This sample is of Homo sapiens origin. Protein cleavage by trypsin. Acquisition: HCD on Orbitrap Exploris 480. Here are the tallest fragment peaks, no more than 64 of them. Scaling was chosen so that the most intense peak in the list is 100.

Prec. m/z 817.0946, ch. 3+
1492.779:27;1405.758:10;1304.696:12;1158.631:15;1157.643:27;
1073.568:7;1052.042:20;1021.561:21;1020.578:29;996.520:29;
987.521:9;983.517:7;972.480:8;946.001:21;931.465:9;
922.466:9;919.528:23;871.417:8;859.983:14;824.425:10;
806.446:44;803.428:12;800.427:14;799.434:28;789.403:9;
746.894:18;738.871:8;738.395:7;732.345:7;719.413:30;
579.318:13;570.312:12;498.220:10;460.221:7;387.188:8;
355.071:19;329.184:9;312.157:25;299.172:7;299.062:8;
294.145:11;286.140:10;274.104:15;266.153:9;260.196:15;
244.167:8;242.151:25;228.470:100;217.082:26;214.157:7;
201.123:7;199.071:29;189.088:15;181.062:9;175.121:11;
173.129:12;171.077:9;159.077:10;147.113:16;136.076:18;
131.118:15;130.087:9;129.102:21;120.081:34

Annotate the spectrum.
y1 147.113; y2 260.196; y6 719.413; y7 806.446; y8 919.528; y9 1020.578; y10 1157.643; y10²⁺ 579.318; y11 1304.696; y12 1405.758; y13 1492.779; y13²⁺ 746.894; y14²⁺ 803.428; y15²⁺ 859.983; y17²⁺ 946.001; y18²⁺ 996.520; b2 217.082; y1-H2O 129.102; y1-NH3 130.087; y7-NH3 789.403; y10-H2O²⁺ 570.312; y13-NH3²⁺ 738.395; y18-H2O²⁺ 987.521; y19-NH3²⁺ 1052.042; b2-H2O 199.071; b3-H2O 312.157; a2 189.088; internal TG 159.077; internal SL-CO 173.129; internal SL 201.123; internal LQ-CO 214.157; internal LQ 242.151; internal TGD 274.104; internal GDL 286.140; internal SLQ 329.184; internal TGDL 387.188; internal PSFQ 460.221; Imm-F 120.081

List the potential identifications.
ESLQTGDLLSTFHTISPSFQLK, secure

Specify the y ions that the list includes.
y1, y2, y6, y7, y8, y9, y10, y11, y12, y13, y14, y15, y17 and y18.

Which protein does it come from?
Zinc finger protein PLAGL1 (PLAGL1, Q9UM63), residues 214 to 235.

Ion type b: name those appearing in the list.
b2.